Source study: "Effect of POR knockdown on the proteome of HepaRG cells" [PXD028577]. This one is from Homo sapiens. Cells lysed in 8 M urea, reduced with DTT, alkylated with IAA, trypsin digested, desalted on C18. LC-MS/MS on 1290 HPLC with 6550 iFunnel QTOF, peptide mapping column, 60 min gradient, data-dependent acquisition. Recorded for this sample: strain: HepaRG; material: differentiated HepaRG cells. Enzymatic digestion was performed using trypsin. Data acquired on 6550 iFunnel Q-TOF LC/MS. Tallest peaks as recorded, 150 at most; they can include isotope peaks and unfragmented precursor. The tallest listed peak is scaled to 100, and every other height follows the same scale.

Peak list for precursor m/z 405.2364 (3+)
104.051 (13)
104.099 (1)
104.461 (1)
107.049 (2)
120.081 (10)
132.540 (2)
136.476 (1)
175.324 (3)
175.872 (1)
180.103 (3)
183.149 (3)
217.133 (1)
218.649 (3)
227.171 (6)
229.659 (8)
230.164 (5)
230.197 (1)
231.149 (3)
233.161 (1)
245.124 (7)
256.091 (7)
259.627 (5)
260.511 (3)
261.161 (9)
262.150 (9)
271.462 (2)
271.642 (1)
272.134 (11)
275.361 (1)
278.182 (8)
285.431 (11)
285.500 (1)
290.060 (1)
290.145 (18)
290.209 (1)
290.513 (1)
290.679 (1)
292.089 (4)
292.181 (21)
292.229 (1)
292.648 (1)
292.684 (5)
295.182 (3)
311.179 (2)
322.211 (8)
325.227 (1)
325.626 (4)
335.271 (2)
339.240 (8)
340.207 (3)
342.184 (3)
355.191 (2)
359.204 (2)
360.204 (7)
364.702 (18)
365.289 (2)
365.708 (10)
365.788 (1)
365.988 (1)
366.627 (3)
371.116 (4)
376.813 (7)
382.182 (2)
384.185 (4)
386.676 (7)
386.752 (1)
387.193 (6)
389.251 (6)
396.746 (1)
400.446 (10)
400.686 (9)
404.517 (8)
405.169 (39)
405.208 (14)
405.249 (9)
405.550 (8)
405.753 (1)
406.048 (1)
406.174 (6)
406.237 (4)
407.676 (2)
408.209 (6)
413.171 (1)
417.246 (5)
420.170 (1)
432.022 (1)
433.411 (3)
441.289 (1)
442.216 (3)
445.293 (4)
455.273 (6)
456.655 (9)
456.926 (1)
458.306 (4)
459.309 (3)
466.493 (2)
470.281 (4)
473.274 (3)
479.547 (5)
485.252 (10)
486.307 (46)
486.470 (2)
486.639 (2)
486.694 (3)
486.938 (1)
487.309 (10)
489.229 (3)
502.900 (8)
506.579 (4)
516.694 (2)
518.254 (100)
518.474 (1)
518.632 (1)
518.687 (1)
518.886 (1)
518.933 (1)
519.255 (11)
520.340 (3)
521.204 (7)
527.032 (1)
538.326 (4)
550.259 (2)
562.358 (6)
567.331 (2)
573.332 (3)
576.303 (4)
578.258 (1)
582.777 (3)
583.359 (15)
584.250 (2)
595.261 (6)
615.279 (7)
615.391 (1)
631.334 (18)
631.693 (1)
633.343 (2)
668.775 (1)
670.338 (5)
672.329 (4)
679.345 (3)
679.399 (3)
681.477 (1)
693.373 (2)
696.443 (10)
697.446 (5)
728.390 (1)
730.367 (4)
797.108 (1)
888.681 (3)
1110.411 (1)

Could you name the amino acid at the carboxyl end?
R, arginine.

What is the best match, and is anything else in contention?
KLPFPIIDDR - fairly high, 90%

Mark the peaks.
120.081 immonium F
259.627 y4^2
272.134 y2-18
290.145 y2
292.181 b5^2
292.684 b5^2 13C
322.211 b3-17
339.240 b3
340.207 b6-17^2
364.702 y6^2
486.307 b4
518.254 y4
583.359 b5
631.334 y5
696.443 b6
697.446 b6 13C
728.390 y6

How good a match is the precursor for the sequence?
The calculated m/z equals 405.2362; accordingly, the error equals +0.6 ppm.

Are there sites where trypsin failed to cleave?
1 found, after K1.

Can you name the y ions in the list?
y2, y4, y5 and y6.